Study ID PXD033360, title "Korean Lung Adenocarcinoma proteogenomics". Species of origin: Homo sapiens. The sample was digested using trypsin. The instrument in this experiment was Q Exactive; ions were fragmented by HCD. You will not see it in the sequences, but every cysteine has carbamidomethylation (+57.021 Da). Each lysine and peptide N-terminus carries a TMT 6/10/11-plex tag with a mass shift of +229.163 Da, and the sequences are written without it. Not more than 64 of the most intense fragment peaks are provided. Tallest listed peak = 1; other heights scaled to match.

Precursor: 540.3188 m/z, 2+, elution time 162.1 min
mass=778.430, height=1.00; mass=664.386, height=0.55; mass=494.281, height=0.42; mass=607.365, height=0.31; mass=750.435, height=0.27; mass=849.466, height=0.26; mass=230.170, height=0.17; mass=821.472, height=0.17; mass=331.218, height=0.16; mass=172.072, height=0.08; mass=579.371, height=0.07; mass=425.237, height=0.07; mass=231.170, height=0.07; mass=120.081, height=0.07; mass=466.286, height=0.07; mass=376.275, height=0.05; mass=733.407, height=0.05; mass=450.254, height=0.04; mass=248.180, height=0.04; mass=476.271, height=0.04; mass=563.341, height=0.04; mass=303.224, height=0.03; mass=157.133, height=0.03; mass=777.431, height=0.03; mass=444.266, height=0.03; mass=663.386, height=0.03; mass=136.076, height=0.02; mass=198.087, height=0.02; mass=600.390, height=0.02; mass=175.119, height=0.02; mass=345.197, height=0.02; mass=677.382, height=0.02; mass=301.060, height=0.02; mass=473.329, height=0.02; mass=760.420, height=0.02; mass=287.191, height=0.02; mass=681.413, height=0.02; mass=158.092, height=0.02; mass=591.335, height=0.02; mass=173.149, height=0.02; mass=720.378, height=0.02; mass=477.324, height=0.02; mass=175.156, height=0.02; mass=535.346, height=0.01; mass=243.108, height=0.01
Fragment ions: 231.17 is y2, 331.22 is b1, 494.28 is b2, 607.37 is b3, 664.39 is b4, 778.43 is b5, 849.47 is b6, 476.27 is b2-H2O, 760.42 is b5-H2O, 303.22 is a1, 466.29 is a2, 579.37 is a3, 750.44 is a5, 821.47 is a6, 172.07 is int(GN), 243.11 is int(GNA), 136.08 is immonium Y, 230.17 is cleaved tag
Sequence: TYLGNALV (99%)
Mods: only the fixed ones; Elemental formula: C47[13C]4H83N10[15N]O14; Monoisotopic mass: 1078.6226 Da; Precursor mass error: +0.5 ppm; Intensity explained: 83%; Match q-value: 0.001; Source protein: Fibronectin (FN1, P02751); Protein positions: 68-75; Observed mass: 1078.623 Da; Peptide ends: one end was not made by the enzyme